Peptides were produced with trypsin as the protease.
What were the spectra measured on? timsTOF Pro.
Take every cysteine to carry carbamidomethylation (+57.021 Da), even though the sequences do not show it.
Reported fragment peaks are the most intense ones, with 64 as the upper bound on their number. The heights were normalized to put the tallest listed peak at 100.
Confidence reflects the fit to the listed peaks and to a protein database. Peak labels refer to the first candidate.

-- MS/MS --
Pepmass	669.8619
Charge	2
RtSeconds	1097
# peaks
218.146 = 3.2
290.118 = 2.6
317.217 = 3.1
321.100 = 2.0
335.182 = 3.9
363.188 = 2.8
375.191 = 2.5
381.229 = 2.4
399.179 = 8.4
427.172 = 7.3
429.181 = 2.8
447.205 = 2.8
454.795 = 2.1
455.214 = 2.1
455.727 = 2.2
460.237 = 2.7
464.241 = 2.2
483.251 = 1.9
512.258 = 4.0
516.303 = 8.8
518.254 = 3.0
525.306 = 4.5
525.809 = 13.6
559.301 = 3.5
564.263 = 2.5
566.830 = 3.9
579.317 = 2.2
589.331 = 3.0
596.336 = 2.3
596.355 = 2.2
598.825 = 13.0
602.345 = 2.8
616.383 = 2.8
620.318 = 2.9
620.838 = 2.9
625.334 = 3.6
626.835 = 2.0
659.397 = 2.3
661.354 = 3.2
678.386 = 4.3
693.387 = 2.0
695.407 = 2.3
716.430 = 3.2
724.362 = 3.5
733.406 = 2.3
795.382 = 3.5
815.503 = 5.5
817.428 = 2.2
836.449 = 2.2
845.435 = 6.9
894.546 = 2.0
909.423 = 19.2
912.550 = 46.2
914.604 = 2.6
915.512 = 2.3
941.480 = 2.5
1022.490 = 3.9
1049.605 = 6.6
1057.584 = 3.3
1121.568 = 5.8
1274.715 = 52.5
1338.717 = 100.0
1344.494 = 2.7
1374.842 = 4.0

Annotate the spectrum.
y2 218.146; b3 290.118; y3 317.217; a4 399.179; b4 427.172; b9++ 455.214; int(PVTAN) 483.251; y10-H2O++ 516.303; y10++ 525.306; b6-CH4SO 559.301; int(PVTANL) 596.336; y11++ 598.825; y12-H2O++ 625.334; parent-NH3++ 661.354; y7 716.430; b8 795.382; y8 815.503; y9-H2O 894.546; b9 909.423; y9 912.550; b10 1022.490; y10 1049.605; b11 1121.568; parent 1338.717

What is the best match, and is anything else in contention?
AAM(ox)HPVTANLVAK
ID confidence: confident, 99%
Competing matches: n/a

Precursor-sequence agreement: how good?
The calculated m/z equals 669.8636; accordingly, the error equals -2.5 ppm.